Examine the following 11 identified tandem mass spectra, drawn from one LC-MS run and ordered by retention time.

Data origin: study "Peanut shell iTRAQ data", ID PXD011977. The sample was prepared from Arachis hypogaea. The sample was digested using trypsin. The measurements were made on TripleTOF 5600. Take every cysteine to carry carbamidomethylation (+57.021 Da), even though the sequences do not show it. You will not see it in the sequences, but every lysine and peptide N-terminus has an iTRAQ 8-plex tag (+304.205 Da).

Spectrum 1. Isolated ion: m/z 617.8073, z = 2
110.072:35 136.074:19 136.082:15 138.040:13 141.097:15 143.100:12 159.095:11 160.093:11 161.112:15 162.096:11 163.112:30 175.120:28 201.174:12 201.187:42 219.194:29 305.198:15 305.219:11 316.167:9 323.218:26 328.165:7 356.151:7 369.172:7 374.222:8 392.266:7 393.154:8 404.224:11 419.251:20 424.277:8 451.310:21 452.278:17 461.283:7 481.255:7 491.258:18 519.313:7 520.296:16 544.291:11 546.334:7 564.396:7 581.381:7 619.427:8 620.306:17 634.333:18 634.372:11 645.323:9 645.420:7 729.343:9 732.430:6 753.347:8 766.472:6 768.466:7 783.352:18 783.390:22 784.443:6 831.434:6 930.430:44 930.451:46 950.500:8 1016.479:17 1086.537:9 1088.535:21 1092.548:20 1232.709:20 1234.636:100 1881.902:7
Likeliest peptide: FYESASAR (90%)
Stretches of unproven order: A5-A7
Identified fragments: 175.120 y1 | 404.224 y4 | 491.258 y5 | 620.306 y6 | 783.352 y7 | 452.278 b1 | 831.434 b4 | 316.167 y3-NH3 | 1234.636 prec | 136.074 imm(Y)

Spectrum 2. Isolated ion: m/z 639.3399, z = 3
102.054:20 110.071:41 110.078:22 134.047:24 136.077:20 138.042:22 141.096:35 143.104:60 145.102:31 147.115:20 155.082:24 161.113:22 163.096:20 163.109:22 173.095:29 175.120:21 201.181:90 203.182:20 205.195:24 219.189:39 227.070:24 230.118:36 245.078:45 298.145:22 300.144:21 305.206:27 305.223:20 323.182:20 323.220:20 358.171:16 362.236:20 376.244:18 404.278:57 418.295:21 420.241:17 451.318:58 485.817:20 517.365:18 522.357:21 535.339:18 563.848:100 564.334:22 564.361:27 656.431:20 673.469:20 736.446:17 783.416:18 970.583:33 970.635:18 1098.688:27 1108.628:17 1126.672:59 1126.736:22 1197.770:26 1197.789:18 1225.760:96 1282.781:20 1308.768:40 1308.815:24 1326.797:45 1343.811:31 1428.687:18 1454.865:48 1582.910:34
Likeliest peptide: VLRPAEVGVTQQAED (99%)
Stretches of unproven order: P4-E6, A13-E14
Identified fragments: 134.047 y1 | 404.278 b1 | 517.365 b2 | 673.469 b3 | 970.583 b6 | 535.339 b7^2 | 1126.672 b8 | 563.848 b8^2 | 1225.760 b9 | 1326.797 b10 | 1454.865 b11 | 1582.910 b12 | 245.078 y2-H2O | 656.431 b3-NH3 | 1308.815 b10-H2O | 1098.688 a8 | 1197.770 a9 | 358.171 int TQQ | 102.054 imm(E)

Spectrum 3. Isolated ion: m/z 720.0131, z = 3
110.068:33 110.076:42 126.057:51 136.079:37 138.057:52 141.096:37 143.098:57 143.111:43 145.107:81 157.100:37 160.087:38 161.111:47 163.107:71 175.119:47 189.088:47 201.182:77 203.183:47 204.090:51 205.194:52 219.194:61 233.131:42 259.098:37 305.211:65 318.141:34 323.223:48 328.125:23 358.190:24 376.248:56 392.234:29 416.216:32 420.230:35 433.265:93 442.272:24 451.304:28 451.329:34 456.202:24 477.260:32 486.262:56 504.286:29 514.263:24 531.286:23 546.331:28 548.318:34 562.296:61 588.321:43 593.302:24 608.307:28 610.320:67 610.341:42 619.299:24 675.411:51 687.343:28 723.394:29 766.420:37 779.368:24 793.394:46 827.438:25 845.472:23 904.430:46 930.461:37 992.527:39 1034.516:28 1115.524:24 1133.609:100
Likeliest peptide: QLETSEEDEGTMESLR (90%)
Stretches of unproven order: L2-E3, T4-E6, E7-E9, G10-M12, E13-L15
Identified fragments: 175.119 y1 | 504.286 y4 | 793.394 y7 | 433.265 b1 | 675.411 b3 | 992.527 b6 | 486.262 y4-H2O | 904.430 y8-H2O | 845.472 b5-H2O

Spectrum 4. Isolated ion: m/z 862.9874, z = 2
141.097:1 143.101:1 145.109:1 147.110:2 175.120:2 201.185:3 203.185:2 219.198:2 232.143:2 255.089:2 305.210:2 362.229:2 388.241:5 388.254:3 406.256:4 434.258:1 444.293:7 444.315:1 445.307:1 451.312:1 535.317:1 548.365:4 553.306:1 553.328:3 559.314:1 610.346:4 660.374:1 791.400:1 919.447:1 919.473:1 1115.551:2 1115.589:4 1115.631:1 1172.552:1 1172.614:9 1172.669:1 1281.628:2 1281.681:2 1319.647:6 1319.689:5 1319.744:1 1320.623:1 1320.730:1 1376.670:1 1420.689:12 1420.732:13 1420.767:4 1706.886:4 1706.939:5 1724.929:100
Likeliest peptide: TFGPVQMTDIVGR (99%)
Stretches of unproven order: P4-V5, I10-V11
Identified fragments: 175.120 y1 | 232.143 y2 | 444.293 y4 | 559.314 y5 | 660.374 y6 | 791.400 y7 | 919.473 y8 | 1115.589 y10 | 1172.614 y11 | 1319.689 y12 | 406.256 b1 | 553.328 b2 | 610.346 b3 | 1281.628 b9 | 535.317 b2-H2O | 1724.929 prec | 305.210 intact tag

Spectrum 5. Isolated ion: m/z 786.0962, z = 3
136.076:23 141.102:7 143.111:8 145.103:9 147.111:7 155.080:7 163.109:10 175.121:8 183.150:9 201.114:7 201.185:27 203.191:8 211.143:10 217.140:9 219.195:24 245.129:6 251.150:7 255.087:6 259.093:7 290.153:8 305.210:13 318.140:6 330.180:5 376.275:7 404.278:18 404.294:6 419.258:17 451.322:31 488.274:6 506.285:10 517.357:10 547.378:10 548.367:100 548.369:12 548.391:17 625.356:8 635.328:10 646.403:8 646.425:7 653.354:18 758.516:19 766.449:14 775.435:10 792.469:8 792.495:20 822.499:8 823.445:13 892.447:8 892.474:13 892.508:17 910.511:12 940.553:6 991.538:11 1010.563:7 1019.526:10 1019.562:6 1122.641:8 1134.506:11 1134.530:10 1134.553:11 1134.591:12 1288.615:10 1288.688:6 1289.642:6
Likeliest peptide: VLEEEDDPGYLPFPK (99%)
Stretches of unproven order: E5-D6, P8-G9, Y10-L11, P12-F13
Identified fragments: 451.322 y1 | 548.369 y2 | 792.495 y4 | 404.278 b1 | 517.357 b2 | 646.403 b3 | 775.435 b4 | 1019.526 b6 | 1134.553 b7 | 1288.615 b9 | 136.076 imm(Y) | 305.210 intact tag

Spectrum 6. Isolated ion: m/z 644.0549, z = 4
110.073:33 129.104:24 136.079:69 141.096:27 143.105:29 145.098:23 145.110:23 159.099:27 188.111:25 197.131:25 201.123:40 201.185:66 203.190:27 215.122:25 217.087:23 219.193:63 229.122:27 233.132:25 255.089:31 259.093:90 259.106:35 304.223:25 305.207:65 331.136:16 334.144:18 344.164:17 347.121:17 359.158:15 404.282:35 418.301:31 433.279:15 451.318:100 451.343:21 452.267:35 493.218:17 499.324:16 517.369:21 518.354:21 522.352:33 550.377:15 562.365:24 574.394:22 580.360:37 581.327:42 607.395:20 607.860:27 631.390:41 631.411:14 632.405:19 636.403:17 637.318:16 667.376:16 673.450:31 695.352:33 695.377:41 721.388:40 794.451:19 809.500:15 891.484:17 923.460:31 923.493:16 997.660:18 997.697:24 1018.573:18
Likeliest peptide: FENIDLSSGDFADYDEK (90%)
Protein match: Uncharacterized protein (Ahy_B06g085859, A0A444YVZ1)
Protein positions: 826-842
Stretches of unproven order: F1-E2, I4-D5, L6-D15
Identified fragments: 451.318 y1 | 580.360 y2 | 581.327 b2 | 695.377 b3 | 923.493 b5 | 562.365 y2-H2O | 1018.573 b6-H2O | 667.376 a3 | 136.079 imm(Y)

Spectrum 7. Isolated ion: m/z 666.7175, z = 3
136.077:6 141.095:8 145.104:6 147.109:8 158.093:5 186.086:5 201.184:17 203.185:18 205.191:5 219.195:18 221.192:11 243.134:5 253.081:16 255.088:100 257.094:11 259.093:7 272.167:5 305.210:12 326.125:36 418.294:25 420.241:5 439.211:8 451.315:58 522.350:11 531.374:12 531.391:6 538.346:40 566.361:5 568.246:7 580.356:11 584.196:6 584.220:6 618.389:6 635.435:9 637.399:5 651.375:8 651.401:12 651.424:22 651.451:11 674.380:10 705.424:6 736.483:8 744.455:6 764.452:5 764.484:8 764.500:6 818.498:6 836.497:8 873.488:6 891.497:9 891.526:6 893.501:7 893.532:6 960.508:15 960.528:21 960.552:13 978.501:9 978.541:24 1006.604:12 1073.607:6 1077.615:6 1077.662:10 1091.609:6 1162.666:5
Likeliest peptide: LLSGSESLANALSK (99%)
Stretches of unproven order: S3-E6, N10-A11
Identified fragments: 451.315 y1 | 538.346 y2 | 651.424 y3 | 836.497 y5 | 418.294 b1 | 531.374 b2 | 891.497 b6 | 978.541 b7 | 1091.609 b8 | 1162.666 b9 | 818.498 y5-H2O | 744.455 b5-H2O | 873.488 b6-H2O | 960.528 b7-H2O | 1073.607 b8-H2O | 305.210 intact tag

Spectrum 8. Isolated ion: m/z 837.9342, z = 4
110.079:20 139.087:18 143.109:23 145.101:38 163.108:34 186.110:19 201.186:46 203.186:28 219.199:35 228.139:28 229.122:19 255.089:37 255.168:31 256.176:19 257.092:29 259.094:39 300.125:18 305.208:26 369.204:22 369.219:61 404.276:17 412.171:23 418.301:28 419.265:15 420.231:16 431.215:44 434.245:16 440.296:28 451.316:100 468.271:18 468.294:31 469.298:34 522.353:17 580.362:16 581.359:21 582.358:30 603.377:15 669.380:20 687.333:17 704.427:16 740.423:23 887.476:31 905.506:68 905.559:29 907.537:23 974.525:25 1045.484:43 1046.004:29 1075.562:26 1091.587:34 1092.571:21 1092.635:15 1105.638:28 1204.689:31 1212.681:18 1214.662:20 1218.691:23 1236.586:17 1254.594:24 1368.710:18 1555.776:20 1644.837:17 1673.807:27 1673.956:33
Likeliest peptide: GGLATGQGTDASHVSEAMDLATSFASMK (90%)
Stretches of unproven order: G1-A4, G6-D19, L20-A21
Identified fragments: 451.316 y1 | 582.358 y2 | 669.380 y3 | 740.423 y4 | 887.476 y5 | 974.525 y6 | 1075.562 y7 | 603.377 b4 | 704.427 b5 | 1045.484 b19^2 | 305.208 intact tag

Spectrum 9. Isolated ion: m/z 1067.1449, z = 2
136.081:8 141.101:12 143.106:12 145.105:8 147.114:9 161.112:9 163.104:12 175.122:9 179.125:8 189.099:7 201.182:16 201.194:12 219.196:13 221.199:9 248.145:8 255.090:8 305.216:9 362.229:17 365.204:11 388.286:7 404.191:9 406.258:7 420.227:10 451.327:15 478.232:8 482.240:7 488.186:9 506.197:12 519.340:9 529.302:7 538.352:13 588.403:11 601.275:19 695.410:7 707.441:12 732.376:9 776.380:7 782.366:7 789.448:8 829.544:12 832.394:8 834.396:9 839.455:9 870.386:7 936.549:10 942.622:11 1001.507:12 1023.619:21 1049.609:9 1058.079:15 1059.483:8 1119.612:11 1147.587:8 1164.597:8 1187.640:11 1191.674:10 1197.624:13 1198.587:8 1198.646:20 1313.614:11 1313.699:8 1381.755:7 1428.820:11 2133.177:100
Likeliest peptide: GLLIQLGLQDDVLK (90%)
Stretches of unproven order: I4-Q5, G7-L13
Identified fragments: 451.327 y1 | 1191.674 y8 | 362.229 b1 | 588.403 b3 | 829.544 b5 | 942.622 b6

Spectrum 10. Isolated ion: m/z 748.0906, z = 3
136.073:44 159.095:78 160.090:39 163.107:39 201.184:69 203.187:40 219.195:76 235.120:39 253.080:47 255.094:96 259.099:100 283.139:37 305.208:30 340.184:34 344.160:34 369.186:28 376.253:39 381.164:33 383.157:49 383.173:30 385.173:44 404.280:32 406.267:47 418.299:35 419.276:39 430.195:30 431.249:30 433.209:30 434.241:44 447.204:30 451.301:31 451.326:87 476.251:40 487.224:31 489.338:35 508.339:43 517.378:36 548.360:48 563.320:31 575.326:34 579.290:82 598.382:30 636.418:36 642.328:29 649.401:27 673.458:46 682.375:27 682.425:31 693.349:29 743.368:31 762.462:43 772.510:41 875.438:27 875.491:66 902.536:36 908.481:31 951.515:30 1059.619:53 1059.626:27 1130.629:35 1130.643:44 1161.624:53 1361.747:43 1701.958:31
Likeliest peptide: IVDGDALAAISYLQGK (90%)
Protein match: SWIM-type domain-containing protein (Ahy_A03g015609, A0A445E0Q7)
Protein positions: 260-275
Stretches of unproven order: D3-A6, L7-A8, I10-Q14
Identified fragments: 451.326 y1 | 508.339 y2 | 418.299 b1 | 517.378 b2 | 875.491 b6 | 1059.619 b8 | 1130.629 b9

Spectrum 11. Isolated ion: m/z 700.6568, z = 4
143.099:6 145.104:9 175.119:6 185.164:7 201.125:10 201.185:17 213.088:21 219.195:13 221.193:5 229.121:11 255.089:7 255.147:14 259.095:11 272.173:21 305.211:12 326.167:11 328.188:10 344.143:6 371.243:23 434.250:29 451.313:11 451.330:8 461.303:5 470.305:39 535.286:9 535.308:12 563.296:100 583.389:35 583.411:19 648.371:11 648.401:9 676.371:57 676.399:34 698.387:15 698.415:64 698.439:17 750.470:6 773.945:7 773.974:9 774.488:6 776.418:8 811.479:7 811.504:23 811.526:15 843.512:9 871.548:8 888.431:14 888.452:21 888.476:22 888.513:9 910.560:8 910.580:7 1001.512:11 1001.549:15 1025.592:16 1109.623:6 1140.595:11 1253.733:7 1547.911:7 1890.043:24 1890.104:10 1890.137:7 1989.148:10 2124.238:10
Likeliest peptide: EEIPDLLKLDDVIDLVVPR (99%)
Stretches of unproven order: L9-D10
Identified fragments: 175.119 y1 | 272.173 y2 | 371.243 y3 | 470.305 y4 | 583.389 y5 | 698.415 y6 | 811.504 y7 | 910.580 y8 | 1025.592 y9 | 1253.733 y11 | 843.512 y12^2 | 676.399 y15^3 | 2124.238 y16 | 434.250 b1 | 563.296 b2 | 676.371 b3 | 888.452 b5 | 1001.549 b6 | 773.974 b8^2 | 1890.043 b11 | 1989.148 b12 | 255.147 y2-NH3 | 535.308 a2 | 213.088 int PD | 328.188 int DVI | 344.143 int LDD | 871.548 int PDLLK | 305.211 intact tag